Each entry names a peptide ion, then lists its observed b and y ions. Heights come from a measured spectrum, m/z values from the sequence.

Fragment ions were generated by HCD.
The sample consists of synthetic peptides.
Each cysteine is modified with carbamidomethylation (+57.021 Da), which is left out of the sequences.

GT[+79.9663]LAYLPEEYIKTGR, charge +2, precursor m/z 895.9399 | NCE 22
175.1190 100 "y1",
232.1404 300 "y2",
333.1881 500 "y3",
423.1639 1000 "b4",
461.2831 700 "y4",
546.7878 500 "y9²⁺",
574.3671 500 "y5",
586.2272 500 "b5",
603.3299 800 "y10²⁺",
684.8615 2099 "y11²⁺",
720.3801 1500 "y12²⁺",
737.4304 300 "y6",
776.9221 2700 "y13²⁺",
866.4730 400 "y7",
1092.5684 9999 "y9",
1205.6525 2700 "y10",
1368.7158 800 "y11"

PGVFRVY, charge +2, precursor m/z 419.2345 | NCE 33
155.0815 1999 "b2",
182.0812 500 "y1",
254.1499 400 "b3",
279.1634 600 "b5²⁺",
437.2507 400 "y3",
557.3195 200 "b5",
584.3191 2199 "y4",
683.3875 1800 "y5",
740.4090 9999 "y6"

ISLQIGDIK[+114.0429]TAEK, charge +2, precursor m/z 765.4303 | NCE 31
147.1128 700 "y1",
201.1234 2099 "b2",
276.1554 300 "y2",
314.2074 300 "b3",
347.1925 300 "y3",
442.2660 3200 "b4",
448.2402 1400 "y4",
608.8303 500 "y10²⁺",
665.3723 1000 "y11²⁺",
690.3781 1500 "y5",
708.8883 800 "y12²⁺",
803.4622 1100 "y6",
918.4891 1100 "y7",
975.5106 9999 "y8",
1088.5946 5800 "y9",
1216.6532 1400 "y10",
1329.7373 400 "y11"

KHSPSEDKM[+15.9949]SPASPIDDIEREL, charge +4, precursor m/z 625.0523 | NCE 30
132.1019 1899 "y1",
266.1612 1300 "b2",
353.1932 1000 "b3",
417.2456 1300 "y3",
437.8714 300 "b12³⁺",
466.8821 1500 "b13³⁺",
499.2330 2099 "b14³⁺",
546.2882 6098 "y4",
550.2852 2900 "y9²⁺",
572.2586 400 "b10²⁺",
593.8011 400 "y10²⁺",
656.3035 1500 "b12²⁺",
659.3723 2700 "y5",
666.3206 400 "b6",
683.3211 300 "y18³⁺",
699.8195 7797 "b13²⁺",
748.3459 400 "b14²⁺",
774.3992 3501 "y6",
781.3475 400 "b7",
804.8879 300 "b15²⁺",
889.4261 9999 "y7",
919.9149 1600 "b17²⁺",
1002.5102 1200 "y8",
1099.5630 800 "y9"

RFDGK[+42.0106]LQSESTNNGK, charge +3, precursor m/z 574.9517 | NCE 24
147.1128 300 "y1",
323.6690 3601 "b5²⁺",
380.2110 3601 "b6²⁺",
418.6909 400 "y8²⁺",
432.2201 400 "y4",
444.2403 1100 "b7²⁺",
482.7202 500 "y9²⁺",
487.7563 2199 "b8²⁺",
533.2678 1400 "y5",
539.2622 1300 "y10²⁺",
552.2776 300 "b9²⁺",
620.2998 4799 "y6",
646.3307 9999 "b5",
749.3424 3300 "y7",
759.4148 4799 "b6",
836.3745 8197 "y8",
887.4734 2099 "b7",
964.4330 1999 "y9",
1077.5171 300 "y10"